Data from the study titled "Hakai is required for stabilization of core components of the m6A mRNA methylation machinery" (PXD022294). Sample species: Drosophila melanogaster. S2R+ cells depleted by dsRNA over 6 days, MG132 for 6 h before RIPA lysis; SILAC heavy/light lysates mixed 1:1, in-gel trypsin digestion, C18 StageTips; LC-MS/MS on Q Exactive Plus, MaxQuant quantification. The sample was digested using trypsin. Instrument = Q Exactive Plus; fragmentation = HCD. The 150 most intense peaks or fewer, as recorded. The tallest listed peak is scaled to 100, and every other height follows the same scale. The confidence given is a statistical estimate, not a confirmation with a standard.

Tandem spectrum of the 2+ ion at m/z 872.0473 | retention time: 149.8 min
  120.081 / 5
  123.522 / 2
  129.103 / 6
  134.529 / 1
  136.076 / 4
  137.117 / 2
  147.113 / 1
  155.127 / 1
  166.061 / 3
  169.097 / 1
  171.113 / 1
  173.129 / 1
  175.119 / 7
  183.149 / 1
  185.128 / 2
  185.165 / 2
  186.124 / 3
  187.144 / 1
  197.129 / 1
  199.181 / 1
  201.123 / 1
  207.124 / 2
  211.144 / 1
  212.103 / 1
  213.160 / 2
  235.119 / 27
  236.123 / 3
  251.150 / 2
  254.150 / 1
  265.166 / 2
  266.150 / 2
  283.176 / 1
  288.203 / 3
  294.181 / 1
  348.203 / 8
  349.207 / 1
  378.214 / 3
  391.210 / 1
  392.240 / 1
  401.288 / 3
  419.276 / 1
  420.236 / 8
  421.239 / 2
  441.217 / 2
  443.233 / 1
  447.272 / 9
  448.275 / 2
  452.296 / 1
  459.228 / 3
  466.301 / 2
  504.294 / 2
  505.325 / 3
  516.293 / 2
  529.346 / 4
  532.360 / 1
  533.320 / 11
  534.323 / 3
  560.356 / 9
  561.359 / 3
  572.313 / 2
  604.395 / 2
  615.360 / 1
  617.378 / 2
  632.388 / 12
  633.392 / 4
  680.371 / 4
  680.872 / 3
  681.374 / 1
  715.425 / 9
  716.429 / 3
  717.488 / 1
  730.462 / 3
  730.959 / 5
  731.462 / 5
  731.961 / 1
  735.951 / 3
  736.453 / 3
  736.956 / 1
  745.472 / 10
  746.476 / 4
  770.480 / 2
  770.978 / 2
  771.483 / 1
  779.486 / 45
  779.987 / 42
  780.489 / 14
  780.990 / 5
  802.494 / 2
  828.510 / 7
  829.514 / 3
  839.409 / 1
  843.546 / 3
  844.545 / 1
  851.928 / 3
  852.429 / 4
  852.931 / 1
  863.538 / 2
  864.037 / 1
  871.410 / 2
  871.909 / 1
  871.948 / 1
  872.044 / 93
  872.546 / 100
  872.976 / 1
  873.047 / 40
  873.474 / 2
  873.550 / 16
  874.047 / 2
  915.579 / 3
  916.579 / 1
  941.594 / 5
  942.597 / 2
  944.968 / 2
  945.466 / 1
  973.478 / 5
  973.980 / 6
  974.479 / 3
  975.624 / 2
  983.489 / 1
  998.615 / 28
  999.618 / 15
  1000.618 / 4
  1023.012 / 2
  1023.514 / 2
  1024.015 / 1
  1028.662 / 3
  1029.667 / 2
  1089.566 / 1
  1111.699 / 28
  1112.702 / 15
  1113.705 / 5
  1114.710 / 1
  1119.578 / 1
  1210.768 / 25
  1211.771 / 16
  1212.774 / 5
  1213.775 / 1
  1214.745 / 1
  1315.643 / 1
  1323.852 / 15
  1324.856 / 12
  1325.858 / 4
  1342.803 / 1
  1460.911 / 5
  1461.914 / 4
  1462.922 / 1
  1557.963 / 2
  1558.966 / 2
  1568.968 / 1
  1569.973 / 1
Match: GKPHLVLGLLWQIIR - 99%
Chemical formula: C84H139N23O17
Monoisotopic mass: 1742.0719 Da
Mass error: +4.7 ppm
Backbone bonds with an ion: 13 of 14
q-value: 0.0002
Precursor neutral mass: 1742.080 Da
Stretches of unproven order: G1-K2
Peak assignments: 169.097 is b2-NH3, 171.113 is internal LG, 175.119 is y1, 185.165 is internal LV-CO, 186.124 is b2, 207.124 is internal PH-CO, 213.160 is internal LV, 235.119 is internal PH, 236.123 is internal PH isotope, 251.150 is internal HL, 265.166 is b3-H2O, 266.150 is b3-NH3, 283.176 is b3, 288.203 is y2, 348.203 is internal PHL, 349.207 is internal PHL isotope, 392.240 is a4, 401.288 is y3, 420.236 is b4, 421.239 is b4 isotope, 447.272 is internal PHLV, 448.275 is internal PHLV isotope, 505.325 is a5, 516.293 is b5-NH3, 529.346 is y4, 533.320 is b5, 534.323 is b5 isotope, 560.356 is internal PHLVL, 561.359 is internal PHLVL isotope, 604.395 is a6, 615.360 is b6-NH3, 617.378 is internal PHLVLG, 632.388 is b6, 633.392 is b6 isotope, 715.425 is y5, 716.429 is y5 isotope, 730.959 is y12++, 731.462 is y12++ isotope, 731.961 is y12++ 2nd isotope, 745.472 is b7, 746.476 is b7 isotope, 779.486 is y13++, 779.987 is y13++ isotope, 780.489 is y13++ 2nd isotope, 780.990 is y13++ 3rd isotope, 802.494 is b8, 828.510 is y6, 829.514 is y6 isotope, 863.538 is precursor-NH3++, 864.037 is precursor-NH3++ isotope, 872.044 is precursor++, 872.546 is precursor++ isotope, 873.047 is precursor++ 2nd isotope, 873.550 is precursor++ 3rd isotope, 915.579 is b9, 916.579 is b9 isotope, 941.594 is y7, 942.597 is y7 isotope, 998.615 is y8, 999.618 is y8 isotope, 1000.618 is y8 2nd isotope, 1028.662 is b10, 1029.667 is b10 isotope, 1111.699 is y9, 1112.702 is y9 isotope, 1113.705 is y9 2nd isotope, 1114.710 is y9 3rd isotope, 1210.768 is y10, 1211.771 is y10 isotope, 1212.774 is y10 2nd isotope, 1213.775 is y10 3rd isotope, 1214.745 is b11, 1323.852 is y11, 1324.856 is y11 isotope, 1325.858 is y11 2nd isotope, 1342.803 is b12, 1460.911 is y12, 1461.914 is y12 isotope, 1462.922 is y12 2nd isotope, 1557.963 is y13, 1558.966 is y13 isotope, 1568.968 is b14, 1569.973 is b14 isotope